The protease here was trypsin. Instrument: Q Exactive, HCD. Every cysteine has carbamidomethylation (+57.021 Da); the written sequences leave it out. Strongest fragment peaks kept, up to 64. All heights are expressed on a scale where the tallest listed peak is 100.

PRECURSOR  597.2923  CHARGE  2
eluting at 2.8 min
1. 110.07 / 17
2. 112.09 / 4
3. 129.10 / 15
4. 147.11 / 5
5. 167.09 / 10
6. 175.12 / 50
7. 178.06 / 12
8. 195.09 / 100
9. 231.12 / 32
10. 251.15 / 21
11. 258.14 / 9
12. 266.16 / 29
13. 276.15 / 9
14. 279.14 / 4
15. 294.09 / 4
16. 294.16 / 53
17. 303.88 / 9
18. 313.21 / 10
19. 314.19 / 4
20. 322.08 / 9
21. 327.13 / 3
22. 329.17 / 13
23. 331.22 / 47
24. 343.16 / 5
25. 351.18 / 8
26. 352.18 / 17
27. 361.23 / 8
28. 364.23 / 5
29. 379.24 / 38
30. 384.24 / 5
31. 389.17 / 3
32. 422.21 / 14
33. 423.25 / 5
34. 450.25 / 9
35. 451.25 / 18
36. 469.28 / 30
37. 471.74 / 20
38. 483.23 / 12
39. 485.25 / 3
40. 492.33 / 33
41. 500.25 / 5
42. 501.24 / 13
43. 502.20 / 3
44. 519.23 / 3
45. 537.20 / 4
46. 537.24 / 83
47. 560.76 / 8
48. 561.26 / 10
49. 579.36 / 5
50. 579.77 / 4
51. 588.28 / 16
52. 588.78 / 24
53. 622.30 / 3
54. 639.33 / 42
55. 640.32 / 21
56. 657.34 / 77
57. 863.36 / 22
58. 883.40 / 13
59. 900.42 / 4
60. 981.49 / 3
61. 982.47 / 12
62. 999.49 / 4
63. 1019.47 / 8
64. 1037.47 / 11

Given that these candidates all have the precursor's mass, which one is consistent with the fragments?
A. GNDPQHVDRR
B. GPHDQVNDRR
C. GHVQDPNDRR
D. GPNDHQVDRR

Choice C, GHVQDPNDRR. Compare the matched b and y ions: 4 for A, 4 for B, 13 for C and 4 for D.

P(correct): 0.99
Ions assigned: [(110.07, "imm H"), (112.09, "imm R-17"), (167.09, "a2"), (175.12, "y1"), (195.09, "b2"), (266.16, "a3"), (294.16, "b3"), (313.21, "y2-18"), (314.19, "y2-17"), (327.13, "int(DPN)"), (329.17, "y5(2+)"), (331.22, "y2"), (343.16, "int(VQD)"), (422.21, "b4"), (483.23, "int(PNDR)"), (500.25, "y8(2+)"), (519.23, "b5-18"), (537.24, "b5"), (588.28, "prec-18(2+)"), (588.78, "prec-17(2+)"), (639.33, "y5-18"), (640.32, "y5-17"), (657.34, "y5"), (863.36, "b8"), (883.40, "y7-17"), (900.42, "y7"), (981.49, "y8-18"), (982.47, "y8-17"), (999.49, "y8"), (1019.47, "b9")]